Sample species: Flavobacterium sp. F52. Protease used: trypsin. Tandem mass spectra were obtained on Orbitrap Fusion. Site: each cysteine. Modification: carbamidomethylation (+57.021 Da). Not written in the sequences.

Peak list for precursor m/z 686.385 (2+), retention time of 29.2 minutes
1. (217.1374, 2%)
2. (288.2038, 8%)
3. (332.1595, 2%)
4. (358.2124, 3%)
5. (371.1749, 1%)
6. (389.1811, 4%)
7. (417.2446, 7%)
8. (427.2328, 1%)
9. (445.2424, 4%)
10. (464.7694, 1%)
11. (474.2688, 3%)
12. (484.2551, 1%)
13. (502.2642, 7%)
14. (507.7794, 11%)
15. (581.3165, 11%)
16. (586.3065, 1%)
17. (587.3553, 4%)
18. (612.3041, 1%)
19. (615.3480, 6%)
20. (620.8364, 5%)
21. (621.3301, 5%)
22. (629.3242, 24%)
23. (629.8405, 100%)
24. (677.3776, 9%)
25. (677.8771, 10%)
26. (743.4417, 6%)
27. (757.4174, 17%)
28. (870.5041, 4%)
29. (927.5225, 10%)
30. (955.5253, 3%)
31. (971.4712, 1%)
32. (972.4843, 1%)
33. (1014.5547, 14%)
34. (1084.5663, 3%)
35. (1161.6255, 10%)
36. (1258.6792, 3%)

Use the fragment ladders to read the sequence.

From precursor m/z 686.385 and charge 2+, the neutral mass comes to 1370.755 Da.

We read the y series from the C-terminus, starting from water plus a proton (19.018):
y2 288.2038: +269.1860 = a gap that fits L/I + R (order open)
y3 417.2446: +129.0408 = E
y5 629.3242: +212.0796 = a gap that fits D + P (order open)
y6 757.4174: +128.0932 = K
y7 870.5041: +113.0867 = L/I
y8 927.5225: +57.0184 = G
y9 1014.5547: +87.0322 = S
y10 1161.6255: +147.0708 = F
y11 1258.6792: +97.0537 = P
Difference between MH+ and the last y ion: 113.08 = L/I

We read the b series from the N-terminus, starting from a proton (1.007):
b(n) 358.2124: +357.2051 = unidentified residues
b(n) 445.2424: +87.0300 = S
b(n) 502.2642: +57.0218 = G
b(n) 615.3480: +113.0838 = L/I
b(n) 743.4417: +128.0937 = K
b(n) 955.5253: +212.0836 = a gap that fits D + P (order open)
b(n) 1084.5663: +129.0410 = E
The gap from the last b ion to the whole peptide (MH+, less water) is 269.19, which corresponds to a gap that fits L/I + R (order open)

These steps get as far as LPFSGLK[212.0836 Da]E[269.1860 Da], leaving the gaps open. L stands for leucine or isoleucine, which have the same mass.

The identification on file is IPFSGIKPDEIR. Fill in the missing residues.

212.0836: PD, 212.080 by calculation
269.1860: IR, 269.185 by calculation
Calculated mass 1370.756 Da; observed 1370.755 Da.

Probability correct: 0.99
Fragment assignments:
y11²⁺	629.8405
y5	629.3242
y6	757.4174
y9	1014.5547
y10²⁺	581.3165
y9²⁺	507.7794
y8	927.5225
y10	1161.6255
parent-NH3²⁺	677.8771
parent-H2O²⁺	677.3776
y2	288.2038
y3	417.2446
b5	502.2642
b7	743.4417
b6	615.3480
y11-H2O²⁺	620.8364
y11-NH3²⁺	621.3301
y7	870.5041
internal-PFSG	389.1811
b4	445.2424
a6	587.3553
b10	1084.5663
a5	474.2688
b3	358.2124
b9	955.5253
y11	1258.6792
internal-PFS	332.1595
y5-NH3	612.3041
b5-H2O	484.2551
b4-H2O	427.2328